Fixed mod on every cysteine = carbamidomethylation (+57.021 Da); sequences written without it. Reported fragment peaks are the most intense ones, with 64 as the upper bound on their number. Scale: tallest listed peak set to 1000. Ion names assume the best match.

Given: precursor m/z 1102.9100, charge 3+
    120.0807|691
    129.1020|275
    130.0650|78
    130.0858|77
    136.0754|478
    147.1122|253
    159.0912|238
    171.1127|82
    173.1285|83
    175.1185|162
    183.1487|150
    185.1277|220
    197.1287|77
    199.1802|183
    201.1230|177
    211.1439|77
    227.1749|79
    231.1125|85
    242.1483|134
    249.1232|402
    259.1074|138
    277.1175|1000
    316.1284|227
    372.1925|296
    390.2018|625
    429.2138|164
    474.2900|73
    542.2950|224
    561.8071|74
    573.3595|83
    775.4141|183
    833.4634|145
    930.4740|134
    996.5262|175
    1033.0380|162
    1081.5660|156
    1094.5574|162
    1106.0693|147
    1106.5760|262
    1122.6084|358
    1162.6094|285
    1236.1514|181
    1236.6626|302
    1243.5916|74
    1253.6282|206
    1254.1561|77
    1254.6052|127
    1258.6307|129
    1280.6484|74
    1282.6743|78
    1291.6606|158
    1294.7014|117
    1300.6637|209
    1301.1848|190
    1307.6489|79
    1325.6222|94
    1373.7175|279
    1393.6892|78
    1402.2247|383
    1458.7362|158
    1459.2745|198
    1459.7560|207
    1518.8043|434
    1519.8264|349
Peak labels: {"147.1122": "y1 +K", "474.2900": "y4 +VLD", "573.3595": "y5 +V", "775.4141": "y7 +SD", "1122.6084": "y10 +PHI", "561.8071": "y10(2+)", "1518.8043": "y14", "1106.0693": "y20(2+)", "1162.6094": "y21(2+) +I", "1236.1514": "y22(2+) +F", "1373.7175": "y24(2+) +FQ", "1402.2247": "y25(2+) +G", "277.1175": "b2 +EF", "390.2018": "b3 +L", "129.1020": "y1-18", "130.0858": "y1-17", "1291.6606": "y23-17(2+)", "1393.6892": "y25-17(2+)", "259.1074": "b2-18", "372.1925": "b3-18", "542.2950": "b5-18", "1300.6637": "b23-18(2+)", "249.1232": "a2", "171.1127": "int(LG)", "173.1285": "int(IS-28)", "183.1487": "int(LP-28)", "199.1802": "int(LL-28)", "201.1230": "int(IS)", "211.1439": "int(LP)", "227.1749": "int(LL)", "120.0807": "imm. F", "1106.5760": "y20(2+) isotope", "1236.6626": "y22(2+) isotope"}
Suggested sequence: EFLLGFQFIFASMQKPEGLPHISDVVLDK with an M+1 precursor [weak, 45%]; alternatively EFLLGFQ(deam)FIFASMQKPEGLPHISDVVLDK [weak, 45%]
From protein: Eukaryotic translation initiation factor 4 gamma 1 (EIF4G1, Q04637)
Protein positions: 615-643
Precursor neutral mass: 3305.708 Da (M+1 peak)

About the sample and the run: This one is from Homo sapiens. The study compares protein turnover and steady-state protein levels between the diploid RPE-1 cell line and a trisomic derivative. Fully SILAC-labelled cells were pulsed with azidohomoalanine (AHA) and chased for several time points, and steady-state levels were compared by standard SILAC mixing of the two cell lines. Sample details: material: cells. Cleavage enzyme: trypsin. The experiment used HCD for fragmentation.